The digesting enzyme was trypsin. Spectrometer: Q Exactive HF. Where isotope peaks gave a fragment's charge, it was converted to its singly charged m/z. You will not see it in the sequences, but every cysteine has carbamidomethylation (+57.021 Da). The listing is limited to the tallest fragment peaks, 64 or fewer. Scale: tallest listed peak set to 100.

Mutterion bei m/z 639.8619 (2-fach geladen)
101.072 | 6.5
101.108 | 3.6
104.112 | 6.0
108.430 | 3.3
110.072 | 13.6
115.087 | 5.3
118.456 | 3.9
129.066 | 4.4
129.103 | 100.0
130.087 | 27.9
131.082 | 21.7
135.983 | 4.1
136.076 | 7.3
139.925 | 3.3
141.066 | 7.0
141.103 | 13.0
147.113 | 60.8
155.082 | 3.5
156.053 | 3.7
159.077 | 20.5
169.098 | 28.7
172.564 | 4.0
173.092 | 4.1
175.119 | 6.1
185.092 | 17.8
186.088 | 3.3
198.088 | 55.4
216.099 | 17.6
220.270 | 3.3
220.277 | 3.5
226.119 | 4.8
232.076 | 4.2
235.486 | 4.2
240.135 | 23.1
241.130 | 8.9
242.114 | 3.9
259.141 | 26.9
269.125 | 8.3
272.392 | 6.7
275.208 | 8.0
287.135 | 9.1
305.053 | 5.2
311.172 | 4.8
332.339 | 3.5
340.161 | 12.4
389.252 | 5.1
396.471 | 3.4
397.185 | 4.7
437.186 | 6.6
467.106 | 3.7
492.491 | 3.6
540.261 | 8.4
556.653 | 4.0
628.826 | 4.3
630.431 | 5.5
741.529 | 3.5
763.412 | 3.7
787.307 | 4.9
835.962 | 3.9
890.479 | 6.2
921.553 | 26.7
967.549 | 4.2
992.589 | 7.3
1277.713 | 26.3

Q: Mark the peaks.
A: y(1) = 147.113, y(2) = 275.208, y(3) = 389.252, y(5) = 630.431, y(8) = 921.553, y(9) = 992.589, b(2) = 159.077, b(3) = 216.099, b(4) = 287.135, b(10) = 890.479, y(1)-H2O = 129.103, y(1)-NH3 = 130.087, b(2)-H2O = 141.066, b(3)-H2O = 198.088, b(4)-H2O = 269.125, b(5)-H2O = 340.161, b(6)-H2O = 397.185, a(2) = 131.082, a(4) = 259.141, internal-GA-CO = 101.072, internal-GA = 129.066, K immonium = 101.108

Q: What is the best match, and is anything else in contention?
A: GTGAAGSFKLNKK (confidence 99%)

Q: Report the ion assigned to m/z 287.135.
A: The peak at m/z 287.135 comes from b(4), that is, the first 4 residues (GTGA), charge 1+.

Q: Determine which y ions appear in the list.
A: y1, y2, y3, y5, y8 and y9.